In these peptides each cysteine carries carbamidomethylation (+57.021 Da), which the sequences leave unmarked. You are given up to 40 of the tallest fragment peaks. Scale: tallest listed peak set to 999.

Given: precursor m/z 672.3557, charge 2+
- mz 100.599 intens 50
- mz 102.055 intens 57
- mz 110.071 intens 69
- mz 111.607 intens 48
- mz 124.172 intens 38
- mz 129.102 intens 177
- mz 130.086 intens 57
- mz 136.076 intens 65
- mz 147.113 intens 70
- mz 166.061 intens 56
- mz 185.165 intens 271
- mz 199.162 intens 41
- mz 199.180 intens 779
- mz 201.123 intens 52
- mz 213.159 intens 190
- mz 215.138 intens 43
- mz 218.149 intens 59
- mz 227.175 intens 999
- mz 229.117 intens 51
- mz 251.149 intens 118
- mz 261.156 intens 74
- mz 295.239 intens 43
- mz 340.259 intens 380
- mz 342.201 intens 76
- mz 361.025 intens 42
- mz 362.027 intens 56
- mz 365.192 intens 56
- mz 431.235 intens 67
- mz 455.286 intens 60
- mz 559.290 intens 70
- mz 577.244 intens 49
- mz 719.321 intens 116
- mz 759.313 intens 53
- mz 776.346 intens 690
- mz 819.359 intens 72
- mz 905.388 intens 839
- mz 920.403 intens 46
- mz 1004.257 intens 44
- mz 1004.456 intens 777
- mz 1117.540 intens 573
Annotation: y4 at 431.24, y5 at 559.29, y6 at 719.32, y7 at 776.35, y8 at 905.39, y9 at 1004.46, y10 at 1117.54, b2 at 227.18, b3 at 340.26, y7-NH3 at 759.31, a2 at 199.18, int(IV-CO) at 185.17, int(VE-CO) at 201.12, int(IV) at 213.16, int(VE) at 229.12, int(IVE) at 342.20, int(IIVE) at 455.29, imm E at 102.06
Sequence: LIIVEGCQRQGA
Probability correct: 99%
PTMs: only the fixed ones
Calculated mass: 1342.7027 Da
Intensity explained: 82%
Backbone bonds with an ion: 7 of 11
Measured neutral mass: 1342.697 Da
Specificity: one end was not made by the enzyme
Residues whose order the peaks leave open: R9-A12

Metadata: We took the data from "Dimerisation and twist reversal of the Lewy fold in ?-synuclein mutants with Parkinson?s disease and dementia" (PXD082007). In terms of species, the sample is from Homo sapiens. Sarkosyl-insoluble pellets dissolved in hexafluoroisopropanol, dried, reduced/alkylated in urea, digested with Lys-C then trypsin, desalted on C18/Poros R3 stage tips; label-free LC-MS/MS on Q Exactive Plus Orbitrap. The proteins were cleaved with trypsin. The fragmentation method was HCD.